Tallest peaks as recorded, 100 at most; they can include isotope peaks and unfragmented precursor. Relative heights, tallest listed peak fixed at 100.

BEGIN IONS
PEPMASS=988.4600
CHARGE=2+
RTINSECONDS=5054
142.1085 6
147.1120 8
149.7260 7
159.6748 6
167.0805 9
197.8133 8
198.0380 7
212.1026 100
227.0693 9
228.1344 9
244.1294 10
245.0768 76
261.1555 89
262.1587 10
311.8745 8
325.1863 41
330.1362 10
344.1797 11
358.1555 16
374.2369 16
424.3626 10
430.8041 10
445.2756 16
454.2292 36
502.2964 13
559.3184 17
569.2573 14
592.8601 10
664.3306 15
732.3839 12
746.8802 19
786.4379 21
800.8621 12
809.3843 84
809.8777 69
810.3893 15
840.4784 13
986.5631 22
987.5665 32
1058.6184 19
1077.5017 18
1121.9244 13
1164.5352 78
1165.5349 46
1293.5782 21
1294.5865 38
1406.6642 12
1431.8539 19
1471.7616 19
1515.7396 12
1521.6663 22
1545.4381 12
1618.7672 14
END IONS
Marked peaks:
147.1120: y1+ +K
261.1555: y2+ +N
374.2369: y3+ +I
502.2964: y4+ +Q
732.3839: y6+ +TE
1077.5017: y9+ +SEE
1164.5352: y10+ +S
1293.5782: y11+ +E
1406.6642: y12+ +L
809.3843: y14++ +PN
245.0768: b2+ +ED
358.1555: b3+ +L
569.2573: b5+ +PN
244.1294: y2-NH3+
800.8621: y14-NH3++
227.0693: b2-H2O+
664.3306: b6-H2O+
212.1026: int. PN
228.1344: int. NL
325.1863: int. LPN
454.2292: int. PNLE
262.1587: y2+ isotope
1165.5349: y10+ isotope
1294.5865: y11+ isotope
Putative peptide: EDLPNLESSEETEQINK via the M+1 peak
Reliability: 0.90
Mods: none
Chemical formula: C81H131N21O36
Monoisotopic mass: 1973.9066 Da
Cleavages seen: 11 of 16
Taxon: Homo sapiens
Measured neutral mass: 1974.905 Da (M+1 peak)
Stretches of unproven order: E1-D2, P4-N5, S9-E11, T12-E13

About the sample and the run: This sample is of Homo sapiens origin. Recorded for this sample: material: cord blood-derived erythroid cells; method: label-free, Q Exactive. The protein sample was treated with trypsin for digestion. Fragmented using HCD.